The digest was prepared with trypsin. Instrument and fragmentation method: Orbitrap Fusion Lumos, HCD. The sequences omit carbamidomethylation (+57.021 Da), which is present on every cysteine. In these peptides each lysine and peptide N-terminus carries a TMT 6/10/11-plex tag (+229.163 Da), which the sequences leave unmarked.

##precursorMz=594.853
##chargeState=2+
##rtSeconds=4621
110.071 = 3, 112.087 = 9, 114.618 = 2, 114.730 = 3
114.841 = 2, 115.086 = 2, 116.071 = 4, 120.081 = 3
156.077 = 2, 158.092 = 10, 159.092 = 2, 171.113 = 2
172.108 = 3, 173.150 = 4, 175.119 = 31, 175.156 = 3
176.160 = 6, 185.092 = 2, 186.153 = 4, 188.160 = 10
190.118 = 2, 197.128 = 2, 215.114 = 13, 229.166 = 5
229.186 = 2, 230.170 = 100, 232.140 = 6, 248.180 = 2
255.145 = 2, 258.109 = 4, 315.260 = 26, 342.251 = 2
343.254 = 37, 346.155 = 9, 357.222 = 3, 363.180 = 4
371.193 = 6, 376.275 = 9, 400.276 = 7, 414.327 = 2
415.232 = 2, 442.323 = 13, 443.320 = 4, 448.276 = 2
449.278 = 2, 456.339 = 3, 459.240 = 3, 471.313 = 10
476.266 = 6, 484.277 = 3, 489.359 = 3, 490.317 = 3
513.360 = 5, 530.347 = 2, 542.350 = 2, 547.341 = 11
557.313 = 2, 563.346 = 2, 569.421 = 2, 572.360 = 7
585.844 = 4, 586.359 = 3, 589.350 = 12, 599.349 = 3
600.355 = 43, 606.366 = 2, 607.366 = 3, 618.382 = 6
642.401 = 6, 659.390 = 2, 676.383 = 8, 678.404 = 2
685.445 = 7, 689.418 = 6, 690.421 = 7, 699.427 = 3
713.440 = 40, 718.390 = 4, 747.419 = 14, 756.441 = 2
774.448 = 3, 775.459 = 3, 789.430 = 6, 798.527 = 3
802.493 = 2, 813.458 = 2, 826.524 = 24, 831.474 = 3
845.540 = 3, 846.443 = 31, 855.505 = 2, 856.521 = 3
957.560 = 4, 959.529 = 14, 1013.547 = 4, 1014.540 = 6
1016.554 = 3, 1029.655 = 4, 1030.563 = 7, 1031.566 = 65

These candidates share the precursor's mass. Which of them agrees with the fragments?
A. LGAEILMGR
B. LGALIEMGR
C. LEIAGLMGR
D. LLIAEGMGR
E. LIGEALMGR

The answer is LGAEILMGR, option A. How many b and y ions does each candidate match? 15 for A, 11 for B, 9 for C, 9 for D and 12 for E.

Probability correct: 99%
Ions assigned:
112.087 imm(R-NH3)
158.092 y1-NH3
175.119 y1
215.114 y2-NH3
230.170 cleaved tag
232.140 y2
258.109 internal-GAE
315.260 a1
343.254 b1
346.155 y3-NH3
363.180 y3
371.193 internal-GAEI
400.276 b2
415.232 internal-ILMG
443.320 a3
459.240 y4-NH3
471.313 b3
476.266 y4
572.360 a4
585.844 p-H2O++
589.350 y5
600.355 b4
685.445 a5
713.440 b5
718.390 y6
789.430 y7
798.527 a6
826.524 b6
846.443 y8
957.560 b7
Apparently also in the isolation window: LVAEGNK/2 at m/z 594.87, with y1 376.275, b2 442.323, y2 490.317, b3 513.360, y3 547.341, b4 642.401, y4 676.383, b5 699.427, y5 747.419, b6 813.458